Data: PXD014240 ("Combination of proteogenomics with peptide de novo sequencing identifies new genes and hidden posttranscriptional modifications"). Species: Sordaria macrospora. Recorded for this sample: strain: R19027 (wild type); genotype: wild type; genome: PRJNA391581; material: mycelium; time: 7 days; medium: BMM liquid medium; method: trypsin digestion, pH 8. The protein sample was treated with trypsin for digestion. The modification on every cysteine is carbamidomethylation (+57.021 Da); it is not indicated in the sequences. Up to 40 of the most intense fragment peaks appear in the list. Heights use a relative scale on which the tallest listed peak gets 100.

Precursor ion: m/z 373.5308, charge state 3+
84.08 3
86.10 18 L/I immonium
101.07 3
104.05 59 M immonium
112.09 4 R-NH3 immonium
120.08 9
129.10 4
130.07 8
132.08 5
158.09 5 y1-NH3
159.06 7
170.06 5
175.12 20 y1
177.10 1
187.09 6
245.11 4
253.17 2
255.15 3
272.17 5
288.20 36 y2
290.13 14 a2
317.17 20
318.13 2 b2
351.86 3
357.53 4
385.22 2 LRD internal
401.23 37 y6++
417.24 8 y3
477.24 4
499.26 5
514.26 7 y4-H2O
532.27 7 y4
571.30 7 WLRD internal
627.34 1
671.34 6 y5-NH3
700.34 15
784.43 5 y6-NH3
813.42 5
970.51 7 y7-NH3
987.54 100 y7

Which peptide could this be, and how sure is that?
1. MWLRDELR - almost certain

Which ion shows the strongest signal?
m/z 987.54 is y7: the last 7 residues (WLRDELR), charge 1+.

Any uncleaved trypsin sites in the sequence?
Missed after R4; count 1.